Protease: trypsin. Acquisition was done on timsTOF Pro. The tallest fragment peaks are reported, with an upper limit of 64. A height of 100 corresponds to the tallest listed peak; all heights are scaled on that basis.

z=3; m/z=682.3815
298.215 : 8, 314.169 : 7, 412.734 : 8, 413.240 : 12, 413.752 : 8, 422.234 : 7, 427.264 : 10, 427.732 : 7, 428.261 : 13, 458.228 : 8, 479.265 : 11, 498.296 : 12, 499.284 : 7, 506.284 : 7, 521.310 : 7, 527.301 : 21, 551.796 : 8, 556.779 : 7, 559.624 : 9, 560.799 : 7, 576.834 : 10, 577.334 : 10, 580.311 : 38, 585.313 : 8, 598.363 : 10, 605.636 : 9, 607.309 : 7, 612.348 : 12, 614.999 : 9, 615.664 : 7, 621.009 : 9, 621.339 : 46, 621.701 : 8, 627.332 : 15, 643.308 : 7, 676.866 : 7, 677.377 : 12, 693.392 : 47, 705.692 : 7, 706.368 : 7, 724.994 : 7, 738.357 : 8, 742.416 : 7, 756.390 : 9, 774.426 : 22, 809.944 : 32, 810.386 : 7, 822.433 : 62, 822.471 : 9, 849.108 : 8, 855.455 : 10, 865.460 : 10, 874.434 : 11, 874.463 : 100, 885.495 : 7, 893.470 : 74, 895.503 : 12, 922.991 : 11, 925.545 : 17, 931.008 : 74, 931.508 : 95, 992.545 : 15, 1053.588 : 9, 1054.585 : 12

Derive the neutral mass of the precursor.
By the relation M = (m/z − 1.00728) × 3, M is 2044.123 Da.

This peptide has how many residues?
Peptide length = 19 residues.

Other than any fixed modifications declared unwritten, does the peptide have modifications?
No, none to report.

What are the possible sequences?
ALIEAEKVAQVAEITFGQK, 99%

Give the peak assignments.
479.265: y4; 580.311: y5; 693.392: y6; 822.433: y7; 893.470: y8; 992.545: y9; 560.799: y10²⁺; 774.426: y14²⁺; 809.944: y15²⁺; 874.463: y16²⁺; 931.008: y17²⁺; 621.009: y17³⁺; 298.215: b3; 498.296: b5; 627.332: b6; 925.545: b9; 1053.588: b10; 527.301: b10²⁺; 576.834: b11²⁺; 612.348: b12²⁺; 676.866: b13²⁺; 551.796: y10-H2O²⁺; 865.460: y16-H2O²⁺; 314.169: internal IEA; 413.240: internal VAEI; 427.264: internal KVAQ; 577.334: b11²⁺ 13C; 931.508: y17²⁺ 13C